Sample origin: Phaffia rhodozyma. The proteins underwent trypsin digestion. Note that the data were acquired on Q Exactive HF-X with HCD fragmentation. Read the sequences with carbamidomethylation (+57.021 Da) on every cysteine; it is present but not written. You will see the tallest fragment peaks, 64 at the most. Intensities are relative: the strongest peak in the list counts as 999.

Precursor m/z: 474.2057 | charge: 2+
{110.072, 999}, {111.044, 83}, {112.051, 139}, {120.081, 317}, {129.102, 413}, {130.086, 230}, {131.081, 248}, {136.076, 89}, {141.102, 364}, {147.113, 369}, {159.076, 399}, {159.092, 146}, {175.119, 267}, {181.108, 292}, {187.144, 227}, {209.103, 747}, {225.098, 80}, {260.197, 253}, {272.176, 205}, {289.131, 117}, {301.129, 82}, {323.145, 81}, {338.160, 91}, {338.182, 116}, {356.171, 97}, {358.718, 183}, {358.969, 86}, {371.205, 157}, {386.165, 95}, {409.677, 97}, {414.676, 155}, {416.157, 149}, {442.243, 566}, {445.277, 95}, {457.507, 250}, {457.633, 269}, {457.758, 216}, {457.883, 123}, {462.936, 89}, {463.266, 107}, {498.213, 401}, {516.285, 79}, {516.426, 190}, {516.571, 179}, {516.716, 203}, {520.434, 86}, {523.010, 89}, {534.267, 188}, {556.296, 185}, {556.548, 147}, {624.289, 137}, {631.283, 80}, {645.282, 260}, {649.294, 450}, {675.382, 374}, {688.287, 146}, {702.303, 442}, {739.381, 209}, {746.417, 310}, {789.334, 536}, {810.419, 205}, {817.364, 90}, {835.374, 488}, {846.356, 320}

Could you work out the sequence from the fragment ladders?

Precursor m/z 474.2057, charge 2+, neutral mass 946.397 Da.

Take water plus a proton (19.018) as the start and read the y series from the C-terminus:
y1 175.119: +156.101 = R
y2 338.182: +163.063 = Y
y3 498.213: +160.031 = C(+57.02)
y4 645.282: +147.069 = F
y5 702.303: +57.021 = G
y6 789.334: +87.031 = S
y7 846.356: +57.022 = G
Beyond the last y ion, up to the whole peptide (MH+): 101.05 = T

Peptide matched to the spectrum: TGSGFCYR, computed mass 946.397 Da.

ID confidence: firm
Assignments: 789.334 [y6] | 702.303 [y5] | 498.213 [y3] | 159.076 [b2] | 846.356 [y7] | 120.081 [immonium F] | 175.119 [y1] | 645.282 [y4] | 131.081 [a2] | 414.676 [y7-H2O++] | 338.182 [y2] | 386.165 [y6-H2O++] | 136.076 [immonium Y] | 323.145 [y4++]